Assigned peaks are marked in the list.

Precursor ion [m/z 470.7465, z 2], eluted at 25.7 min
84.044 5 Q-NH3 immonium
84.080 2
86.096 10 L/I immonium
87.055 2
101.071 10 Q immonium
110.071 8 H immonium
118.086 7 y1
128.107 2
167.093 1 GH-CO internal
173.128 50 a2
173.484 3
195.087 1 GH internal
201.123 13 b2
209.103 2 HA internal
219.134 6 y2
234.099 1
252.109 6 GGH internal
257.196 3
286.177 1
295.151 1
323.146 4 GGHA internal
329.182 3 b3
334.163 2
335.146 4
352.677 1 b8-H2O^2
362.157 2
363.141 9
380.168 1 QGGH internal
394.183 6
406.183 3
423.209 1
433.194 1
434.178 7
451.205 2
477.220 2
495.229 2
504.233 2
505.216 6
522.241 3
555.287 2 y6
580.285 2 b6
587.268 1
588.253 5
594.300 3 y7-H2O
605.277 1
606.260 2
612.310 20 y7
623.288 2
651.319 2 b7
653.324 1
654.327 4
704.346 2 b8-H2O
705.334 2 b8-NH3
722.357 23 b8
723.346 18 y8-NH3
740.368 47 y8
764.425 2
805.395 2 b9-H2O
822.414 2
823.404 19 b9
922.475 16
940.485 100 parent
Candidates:
- SLQGGHAATV (99%)
Theoretical neutral mass: 939.4774 Da
Mass error: +1.1 ppm
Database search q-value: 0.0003
Protein's organism: Homo sapiens
Precursor neutral mass: 939.478 Da
Order taken from the database: S1-L2, G5-H6

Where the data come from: The sample material stems from Homo sapiens. Sample details: run type: fraction series; strain: SK-N-MC expressing HLA-A*02:01; material: cells; health: Ewing sarcoma; treatment: untreated; extract: HLA class I peptides (bb7.2 immunoprecipitation); fraction: 10. Which protease was used? None; the peptides were measured undigested. For these measurements the instrument was Orbitrap Fusion.